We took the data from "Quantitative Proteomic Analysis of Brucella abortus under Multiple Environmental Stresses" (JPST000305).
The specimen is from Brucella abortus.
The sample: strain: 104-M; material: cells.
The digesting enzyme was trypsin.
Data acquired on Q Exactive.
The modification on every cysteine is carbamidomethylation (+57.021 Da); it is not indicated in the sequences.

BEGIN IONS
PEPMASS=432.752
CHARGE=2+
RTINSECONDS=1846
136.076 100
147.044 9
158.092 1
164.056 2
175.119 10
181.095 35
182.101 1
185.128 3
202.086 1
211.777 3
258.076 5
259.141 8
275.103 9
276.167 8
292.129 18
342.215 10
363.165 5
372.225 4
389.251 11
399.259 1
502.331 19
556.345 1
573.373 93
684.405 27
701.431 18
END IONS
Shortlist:
#1 YQALITR, probability 0.99
Modifications: none
Formula: C39H65N11O11
Calculated mass: 863.4865 Da
Share of listed intensity explained: 86%
Backbone bonds with an ion: 6 of 6
Protein match: Small ribosomal subunit protein uS15 (rpsO, P0C0Z5)
Residues: 78-84
Precursor neutral mass: 863.489 Da
Residues whose order the peaks leave open: none
Peaks accounted for: 136.076: imm Y, 573.373: y_5, 684.405: y_6-NH3, 502.331: y_4, 701.431: y_6, 292.129: b_2, 389.251: y_3, 175.119: y_1, 342.215: y_6-H2O^2, 275.103: b_2-NH3, 276.167: y_2, 259.141: y_2-NH3, 363.165: b_3, 372.225: y_3-NH3, 185.128: internal AL, 158.092: y_1-NH3, 399.259: internal ALIT, 556.345: y_5-NH3